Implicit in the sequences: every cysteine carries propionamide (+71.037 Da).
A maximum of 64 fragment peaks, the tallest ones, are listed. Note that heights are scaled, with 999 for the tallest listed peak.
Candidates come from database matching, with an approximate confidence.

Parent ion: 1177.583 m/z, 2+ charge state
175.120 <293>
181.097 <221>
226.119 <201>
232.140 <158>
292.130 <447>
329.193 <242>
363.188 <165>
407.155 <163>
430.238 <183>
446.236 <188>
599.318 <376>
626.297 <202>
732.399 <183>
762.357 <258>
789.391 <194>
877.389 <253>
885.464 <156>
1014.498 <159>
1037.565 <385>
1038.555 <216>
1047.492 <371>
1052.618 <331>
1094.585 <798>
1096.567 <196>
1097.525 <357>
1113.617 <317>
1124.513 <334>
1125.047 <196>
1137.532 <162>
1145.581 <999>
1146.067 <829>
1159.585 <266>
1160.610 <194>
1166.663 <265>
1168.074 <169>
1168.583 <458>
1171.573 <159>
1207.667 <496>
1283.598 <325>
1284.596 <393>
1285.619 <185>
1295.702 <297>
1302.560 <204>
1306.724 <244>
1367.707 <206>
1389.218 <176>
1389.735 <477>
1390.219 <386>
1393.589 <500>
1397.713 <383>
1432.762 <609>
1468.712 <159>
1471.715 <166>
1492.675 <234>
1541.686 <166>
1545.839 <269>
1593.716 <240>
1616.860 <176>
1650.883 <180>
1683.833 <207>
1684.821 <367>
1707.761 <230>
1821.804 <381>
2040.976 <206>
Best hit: M[+15.9949]EDQFAALHENPDIIIATPGR (0.99)
Chemical formula: C102H160N28O34S; Calculated mass: 2353.1372 Da; Intensity explained: 24%; Cleavages seen: 10 of 20; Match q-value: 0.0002; Protein match: ATP-dependent RNA helicase DDX54 (DDX54, Q8TDD1); Taxon: Homo sapiens; Measured neutral mass: 2353.151 Da
Peaks accounted for: 175.120 is y1+ | 232.140 is y2+ | 329.193 is y3+ | 430.238 is y4+ | 1052.618 is y10+ | 1145.581 is precursor-CH4SO++ | 1166.663 is y11+ | 1168.583 is precursor-H2O++ | 1295.702 is y12+ | 1302.560 is b11+ | 1432.762 is y13+ | 1545.839 is y14+ | 1616.860 is y15+

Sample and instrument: Origin (species): Homo sapiens. Recorded for this sample: material: anti-Flag immunoprecipitate from whole-cell lysate; extract: Flag affinity pull-down, SDS-PAGE gel bands. Peptides were produced with trypsin as the protease. Precursors were fragmented using HCD; instrument: Q Exactive HF.